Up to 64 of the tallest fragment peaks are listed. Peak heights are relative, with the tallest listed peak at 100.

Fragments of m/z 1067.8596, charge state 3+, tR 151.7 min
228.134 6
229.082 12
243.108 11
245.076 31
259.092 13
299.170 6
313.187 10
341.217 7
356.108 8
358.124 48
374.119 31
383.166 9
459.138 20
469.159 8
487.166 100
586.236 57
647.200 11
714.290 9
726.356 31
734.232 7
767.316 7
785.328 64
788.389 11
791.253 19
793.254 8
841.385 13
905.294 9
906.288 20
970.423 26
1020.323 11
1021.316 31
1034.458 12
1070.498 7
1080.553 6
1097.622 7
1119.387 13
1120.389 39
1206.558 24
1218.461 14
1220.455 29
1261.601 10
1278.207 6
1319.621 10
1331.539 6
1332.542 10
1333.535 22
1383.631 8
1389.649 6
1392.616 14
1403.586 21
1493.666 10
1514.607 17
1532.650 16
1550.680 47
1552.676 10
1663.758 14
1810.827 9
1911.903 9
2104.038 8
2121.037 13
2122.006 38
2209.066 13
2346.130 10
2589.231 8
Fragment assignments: 726.356 [y(5)]; 841.385 [y(6)]; 970.423 [y(7)]; 1206.558 [y(9)]; 1392.616 [y(11)]; 1493.666 [y(12)]; 1550.680 [y(13)]; 1663.758 [y(14)]; 1810.827 [y(15)]; 1911.903 [y(16)]; 2122.006 [y(18)]; 2209.066 [y(19)]; 2346.130 [y(20)]; 2589.231 [y(23)]; 243.108 [b(4)]; 1080.553 [b(13)]; 1532.650 [y(13)-H2O]; 2104.038 [y(18)-H2O]; 299.170 [GGAL internal]; 313.187 [AVAA internal]
Peptide matches: {"GGGALSAVAATHSPITFIGTGEHVEDFEQFR": 0.99}
PTMs: none
Elemental formula: C142H213N39O46
Calculated mass: 3200.5527 Da
Matched intensity: 28%
Protein: Signal recognition particle 54 kDa protein (G4VKV4)
Position in protein: 256-286
Order not fixed by the main ion series: G1-A4, L5-V8, A9-T11, P14-I15, G21-E22, H23-V24, F27-R31

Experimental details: Sample origin: Schistosoma mansoni. Experimental condition: material: male head; time: adult, 45 days after mouse infection; sex: male. Proteolysis was carried out with trypsin.